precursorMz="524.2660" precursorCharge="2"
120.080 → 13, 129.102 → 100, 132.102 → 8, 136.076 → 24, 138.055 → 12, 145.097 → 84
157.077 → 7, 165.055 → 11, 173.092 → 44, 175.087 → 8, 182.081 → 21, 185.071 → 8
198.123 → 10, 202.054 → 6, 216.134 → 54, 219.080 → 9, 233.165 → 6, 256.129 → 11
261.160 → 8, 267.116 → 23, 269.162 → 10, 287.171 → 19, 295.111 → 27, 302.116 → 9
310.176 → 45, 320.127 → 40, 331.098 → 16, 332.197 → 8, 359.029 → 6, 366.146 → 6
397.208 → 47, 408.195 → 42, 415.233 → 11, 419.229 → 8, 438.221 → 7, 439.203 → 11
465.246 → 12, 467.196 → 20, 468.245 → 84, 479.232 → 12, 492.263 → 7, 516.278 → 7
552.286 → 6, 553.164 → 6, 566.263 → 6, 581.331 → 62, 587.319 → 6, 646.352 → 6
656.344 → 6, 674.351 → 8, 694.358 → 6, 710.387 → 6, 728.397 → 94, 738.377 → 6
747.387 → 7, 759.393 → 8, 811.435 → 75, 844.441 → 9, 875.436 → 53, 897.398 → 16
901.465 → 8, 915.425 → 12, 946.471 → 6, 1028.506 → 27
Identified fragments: 182.081 y(1) +Y, 310.176 y(2) +K, 397.208 y(3) +S, 468.245 y(4) +A, 581.331 y(5) +I, 728.397 y(6) +F, 875.436 y(7) +M(ox), 438.221 y(7)++, 946.471 y(8) +A, 173.092 b(2) +TA, 320.127 b(3) +M(ox), 467.196 b(4) +F, 710.387 y(6)-H2O, 811.435 y(7)-CH4SO, 256.129 b(3)-CH4SO, 302.116 b(3)-H2O, 516.278 b(5)-CH4SO, 587.319 b(6)-CH4SO, 674.351 b(7)-CH4SO, 145.097 a(2), 439.203 a(4), 492.263 prec-CH4SO++, 198.123 internal-SK-H2O, 216.134 internal-SK, 219.080 internal-AM(ox), 233.165 internal-FI-CO, 261.160 internal-FI, 267.116 internal-M(ox)F-CO, 269.162 internal-ASK-H2O, 287.171 internal-ASK, 295.111 internal-M(ox)F, 332.197 internal-FIA, 366.146 internal-AM(ox)F, 408.195 internal-M(ox)FI, 419.229 internal-FIAS, 479.232 internal-AM(ox)FI, 120.080 imm. F, 136.076 imm. Y
Call: TAM(ox)FIASKY
Estimated probability: 99%
PTMs: oxidation on M3 | Formula: C48H74N10O14S | Error: +6.5 ppm | Explained intensity: 75% | Bonds covered: 8 of 8 | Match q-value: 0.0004 | Source protein: G2/mitotic-specific cyclin-B1 (CCNB1, P14635) | Organism: Homo sapiens | Neutral mass: 1046.517 Da

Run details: The sample was taken from Homo sapiens. The peptides were measured without protease digestion. Spectra from Q Exactive.